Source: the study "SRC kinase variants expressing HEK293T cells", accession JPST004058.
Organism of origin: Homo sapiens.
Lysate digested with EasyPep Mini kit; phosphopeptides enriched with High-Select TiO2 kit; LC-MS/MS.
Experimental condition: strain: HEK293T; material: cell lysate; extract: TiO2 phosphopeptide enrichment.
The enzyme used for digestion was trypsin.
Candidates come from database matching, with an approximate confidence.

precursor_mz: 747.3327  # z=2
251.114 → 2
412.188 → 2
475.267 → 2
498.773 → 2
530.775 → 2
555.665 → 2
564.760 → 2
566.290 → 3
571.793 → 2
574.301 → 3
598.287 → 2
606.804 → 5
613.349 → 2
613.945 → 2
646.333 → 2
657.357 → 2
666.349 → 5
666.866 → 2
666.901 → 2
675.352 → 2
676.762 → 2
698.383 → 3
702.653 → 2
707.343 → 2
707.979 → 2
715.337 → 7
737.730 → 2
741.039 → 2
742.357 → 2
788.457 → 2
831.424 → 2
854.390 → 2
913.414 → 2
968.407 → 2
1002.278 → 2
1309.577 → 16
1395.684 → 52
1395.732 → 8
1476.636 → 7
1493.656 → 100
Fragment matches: y9++ 571.793 | y10 1309.577 | b9-H3PO4 968.407 | p-CH4SO++ 715.337 | p 1493.656
Sequences that fit:
1. SPS[Phospho]M[Oxidation]PENLNRPR [60%]
2. S[Phospho]PSM[Oxidation]PENLNRPR [30%]
The site of the modification is ambiguous.
Protein match: M-phase inducer phosphatase 3 (CDC25C, P30307); Location: 214-225; Taxon: Homo sapiens